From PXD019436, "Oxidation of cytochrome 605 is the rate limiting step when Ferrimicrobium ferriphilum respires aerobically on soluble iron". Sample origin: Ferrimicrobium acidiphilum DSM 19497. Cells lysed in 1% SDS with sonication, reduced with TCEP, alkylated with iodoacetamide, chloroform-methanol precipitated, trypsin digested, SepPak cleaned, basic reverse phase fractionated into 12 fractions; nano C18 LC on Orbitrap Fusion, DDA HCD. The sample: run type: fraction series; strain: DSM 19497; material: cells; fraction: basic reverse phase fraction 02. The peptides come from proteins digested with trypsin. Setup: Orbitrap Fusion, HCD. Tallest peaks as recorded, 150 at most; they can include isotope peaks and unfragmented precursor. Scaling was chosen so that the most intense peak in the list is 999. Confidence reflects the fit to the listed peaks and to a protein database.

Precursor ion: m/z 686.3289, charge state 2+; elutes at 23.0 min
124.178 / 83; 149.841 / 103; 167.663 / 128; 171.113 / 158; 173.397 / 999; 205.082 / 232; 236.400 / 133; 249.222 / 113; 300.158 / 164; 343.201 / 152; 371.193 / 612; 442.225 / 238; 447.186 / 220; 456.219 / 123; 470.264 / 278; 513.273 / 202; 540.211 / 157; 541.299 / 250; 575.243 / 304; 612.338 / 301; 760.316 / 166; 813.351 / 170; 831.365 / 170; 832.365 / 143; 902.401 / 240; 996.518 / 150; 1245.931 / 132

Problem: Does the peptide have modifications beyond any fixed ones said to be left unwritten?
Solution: None to report.

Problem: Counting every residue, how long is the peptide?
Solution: Length: 15 residues.

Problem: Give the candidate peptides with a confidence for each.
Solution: {"VAAEVAAGQQAGNDA": "99%"}

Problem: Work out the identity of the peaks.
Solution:
y2+ 205.082
y5+ 447.186
y6+ 575.243
y8+ 760.316
y9+ 831.365
y10+ 902.401
b2+ 171.113
b4+ 371.193
b5+ 470.264
b6+ 541.299
b7+ 612.338
b11+ 996.518
y9-H2O+ 813.351
a4+ 343.201
internal AEV 300.158
y9+ isotope 832.365

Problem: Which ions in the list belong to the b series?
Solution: b2, b4, b5, b6, b7 and b11.

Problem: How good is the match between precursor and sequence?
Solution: Referenced to the computed m/z of 686.3286, the error is +0.5 ppm.

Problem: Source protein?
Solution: Dihydrolipoyl dehydrogenase (pdhD1, A0A0D8FUU0), residues 333 to 347.